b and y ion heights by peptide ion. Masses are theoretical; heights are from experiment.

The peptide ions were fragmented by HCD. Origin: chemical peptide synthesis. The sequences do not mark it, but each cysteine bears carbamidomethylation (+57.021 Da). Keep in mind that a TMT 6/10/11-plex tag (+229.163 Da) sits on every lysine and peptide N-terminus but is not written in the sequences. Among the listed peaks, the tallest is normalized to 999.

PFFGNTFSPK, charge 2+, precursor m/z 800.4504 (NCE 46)
327.22 | 70 "b1"; 376.28 | 959 "y1"; 473.33 | 999 "y2"; 474.29 | 589 "b2"; 560.36 | 190 "y3"; 621.36 | 270 "b3";
678.38 | 190 "b4"; 707.43 | 50 "y4"; 792.42 | 350 "b5"; 808.48 | 30 "y5"; 893.47 | 150 "b6"; 979.54 | 40 "y7";
1040.54 | 40 "b7"

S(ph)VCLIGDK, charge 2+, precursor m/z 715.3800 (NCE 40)
376.28 | 999 "y1"; 397.17 | 120 "b1"; 491.30 | 90 "y2"; 548.32 | 440 "y3"; 661.41 | 230 "y4"; 769.35 | 30 "b4";
774.49 | 100 "y5"; 934.52 | 110 "y6"; 1033.59 | 60 "y7"

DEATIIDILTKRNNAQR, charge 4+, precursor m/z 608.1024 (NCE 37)
175.12 | 166 "y1"; 474.24 | 55 "b2"; 481.63 | 999 "y10+++"; 545.28 | 111 "b3"; 557.67 | 55 "y12+++"; 608.86 | 666 "y8++";
646.32 | 278 "b4"; 721.94 | 55 "y10++"; 752.43 | 55 "b16+++"; 759.41 | 222 "b5"; 779.45 | 111 "y11++"; 836.00 | 55 "y12++";
836.50 | 55 "b11++"; 987.52 | 111 "b7"

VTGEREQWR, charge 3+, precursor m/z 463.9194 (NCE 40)
175.12 | 999 "y1"; 329.24 | 320 "b1"; 361.20 | 190 "y2"; 386.73 | 130 "b5++"; 387.70 | 140 "y5++"; 430.29 | 230 "b2";
451.25 | 120 "b6++"; 480.74 | 20 "y7++"; 487.31 | 410 "b3"; 489.26 | 280 "y3"; 515.28 | 210 "b7++"; 531.26 | 120 "y8++";
608.32 | 100 "b8++"; 616.35 | 250 "b4"; 618.30 | 400 "y4"

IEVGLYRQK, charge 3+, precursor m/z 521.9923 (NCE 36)
252.67 | 20 "y2++"; 330.72 | 60 "y3++"; 343.25 | 280 "b1"; 376.28 | 609 "y1"; 412.25 | 60 "y4++"; 468.80 | 40 "y5++";
472.30 | 549 "b2"; 497.31 | 120 "y6++"; 504.33 | 779 "y2"; 530.82 | 370 "b7++"; 546.84 | 649 "y7++"; 571.37 | 190 "b3";
594.85 | 90 "b8++"; 611.36 | 549 "y8++"; 628.39 | 999 "b4"; 660.44 | 20 "y3"; 741.47 | 759 "b5"; 823.50 | 30 "y4";
904.53 | 150 "b6"; 993.60 | 80 "y6"; 1092.67 | 40 "y7"; 1221.72 | 50 "y8"

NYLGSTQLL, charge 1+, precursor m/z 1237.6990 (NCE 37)
132.10 | 10 "y1"; 344.21 | 999 "b1"; 507.28 | 799 "b2"; 620.36 | 350 "b3"; 677.38 | 220 "b4"; 764.41 | 180 "b5";
865.46 | 80 "b6"; 993.52 | 40 "b7"

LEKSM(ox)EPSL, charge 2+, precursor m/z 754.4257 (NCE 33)
219.13 | 95 "y2"; 316.19 | 494 "y3"; 343.25 | 200 "b1"; 445.23 | 21 "y4"; 458.80 | 116 "b4++"; 472.30 | 179 "b2";
532.31 | 137 "b5++"; 596.84 | 999 "b6++"; 645.36 | 168 "b7++"; 688.88 | 252 "b8++"; 829.55 | 53 "b3"; 916.59 | 32 "b4";
1036.55 | 63 "y7"; 1063.62 | 21 "b5"; 1165.60 | 53 "y8"; 1192.66 | 74 "b6"; 1289.72 | 95 "b7"

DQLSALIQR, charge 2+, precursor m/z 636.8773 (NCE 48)
175.12 | 999 "y1"; 303.18 | 150 "y2"; 345.20 | 749 "b1"; 416.26 | 100 "y3"; 473.26 | 689 "b2"; 529.35 | 50 "y4";
586.34 | 370 "b3"; 600.38 | 100 "y5"; 673.37 | 769 "b4"; 687.41 | 130 "y6"; 744.41 | 699 "b5"; 800.50 | 90 "y7";
857.49 | 230 "b6"; 928.56 | 260 "y8"

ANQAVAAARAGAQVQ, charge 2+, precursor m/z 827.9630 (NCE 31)
147.08 | 190 "y1"; 246.14 | 190 "y2"; 301.21 | 609 "b1"; 374.20 | 40 "y3"; 415.25 | 370 "b2"; 445.24 | 20 "y4";
502.26 | 20 "y5"; 541.82 | 240 "b9++"; 543.31 | 500 "b3"; 573.30 | 40 "y6"; 577.34 | 60 "b10++"; 605.85 | 50 "b11++";
614.35 | 579 "b4"; 641.36 | 110 "b12++"; 705.39 | 999 "b13++"; 713.41 | 559 "b5"; 729.40 | 100 "y7"; 754.93 | 929 "b14++";
784.45 | 340 "b6"; 800.44 | 130 "y8"; 855.49 | 240 "b7"; 871.47 | 220 "y9"; 926.53 | 120 "b8"; 942.51 | 480 "y10";
1041.58 | 290 "y11"; 1082.63 | 30 "b9"; 1112.62 | 300 "y12"; 1240.68 | 140 "y13"; 1281.72 | 20 "b12"; 1354.72 | 270 "y14";
1409.78 | 30 "b13"; 1508.85 | 20 "b14"

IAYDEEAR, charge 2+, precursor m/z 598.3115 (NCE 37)
175.12 | 559 "y1"; 246.16 | 999 "y2"; 343.25 | 400 "b1"; 375.20 | 220 "y3"; 414.29 | 350 "b2"; 504.24 | 619 "y4";
577.35 | 160 "b3"; 619.27 | 60 "y5"; 692.38 | 589 "b4"; 782.33 | 70 "y6"; 821.42 | 280 "b5"; 853.37 | 250 "y7";
950.47 | 230 "b6"

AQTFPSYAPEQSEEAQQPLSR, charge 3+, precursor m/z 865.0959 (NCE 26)
472.29 | 999 "y4"; 600.35 | 333 "y5"; 677.38 | 666 "b4"; 728.40 | 166 "y6"; 749.86 | 666 "y13++"; 799.44 | 166 "y7";
861.47 | 166 "b6"; 928.48 | 166 "y8"; 1024.53 | 333 "b7"; 1095.57 | 999 "b8"; 1144.56 | 166 "y10"; 1498.71 | 166 "y13"